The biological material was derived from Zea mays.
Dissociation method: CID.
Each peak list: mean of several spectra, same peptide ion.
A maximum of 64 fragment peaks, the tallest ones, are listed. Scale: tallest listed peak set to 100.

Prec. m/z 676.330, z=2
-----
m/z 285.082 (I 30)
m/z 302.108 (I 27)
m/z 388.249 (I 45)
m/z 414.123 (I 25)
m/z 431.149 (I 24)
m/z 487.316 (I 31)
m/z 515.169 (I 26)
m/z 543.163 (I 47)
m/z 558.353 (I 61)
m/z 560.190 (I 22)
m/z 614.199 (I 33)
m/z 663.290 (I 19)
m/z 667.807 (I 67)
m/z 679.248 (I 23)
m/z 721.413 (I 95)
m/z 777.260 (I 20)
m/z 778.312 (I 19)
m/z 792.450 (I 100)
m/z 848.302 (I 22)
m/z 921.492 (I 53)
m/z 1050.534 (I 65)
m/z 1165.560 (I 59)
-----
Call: WDEEAYAVLQK
Estimated confidence: 0.99
Formula: C62H90N14O20
Theoretical neutral mass: 1350.6456 Da
Order not fixed by the main ion series: L9-K11
Ions assigned: 302.11 b2, 388.25 y3, 431.15 b3, 487.32 y4, 558.35 y5, 560.19 b4, 667.81 prec-17^2, 721.41 y6, 792.45 y7, 921.49 y8, 1050.53 y9, 1165.56 y10